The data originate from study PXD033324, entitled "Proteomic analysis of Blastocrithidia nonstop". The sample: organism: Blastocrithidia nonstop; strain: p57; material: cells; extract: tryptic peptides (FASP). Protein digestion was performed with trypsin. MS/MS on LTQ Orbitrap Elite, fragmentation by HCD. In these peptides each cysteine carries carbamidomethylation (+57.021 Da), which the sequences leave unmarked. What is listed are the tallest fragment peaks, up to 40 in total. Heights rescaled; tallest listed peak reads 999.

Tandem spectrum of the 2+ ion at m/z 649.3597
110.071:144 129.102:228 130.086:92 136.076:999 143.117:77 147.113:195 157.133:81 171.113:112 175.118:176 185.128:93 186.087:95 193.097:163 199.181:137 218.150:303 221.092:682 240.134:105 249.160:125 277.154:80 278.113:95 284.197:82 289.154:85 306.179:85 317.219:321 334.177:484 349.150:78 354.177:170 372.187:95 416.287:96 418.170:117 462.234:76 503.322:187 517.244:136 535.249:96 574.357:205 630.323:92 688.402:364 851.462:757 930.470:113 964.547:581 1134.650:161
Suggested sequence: YGILYNASVVAK
ID confidence: 0.99
Modified residues: none
Calculated monoisotopic mass: 1296.7078 Da
Precursor error: -2.3 ppm
Bonds covered: 11 of 11
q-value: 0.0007
What each peak is:
ion	m/z
Imm-Y	136.076
y8	851.462
b2	221.092
y9	964.547
b3	334.177
y7	688.402
y3	317.219
y2	218.150
y1-H2O	129.102
y6	574.357
y1	147.113
y5	503.322
a2	193.097
y11	1134.650
internal LY-CO	249.160
internal GI	171.113
y4	416.287
internal NA	186.087
internal NASV	372.187
internal YN	278.113
y1-NH3	130.086
a3	306.179
internal GIL	284.197
internal LY	277.154
internal YNA	349.150
internal GI-CO	143.117
internal LYNA	462.234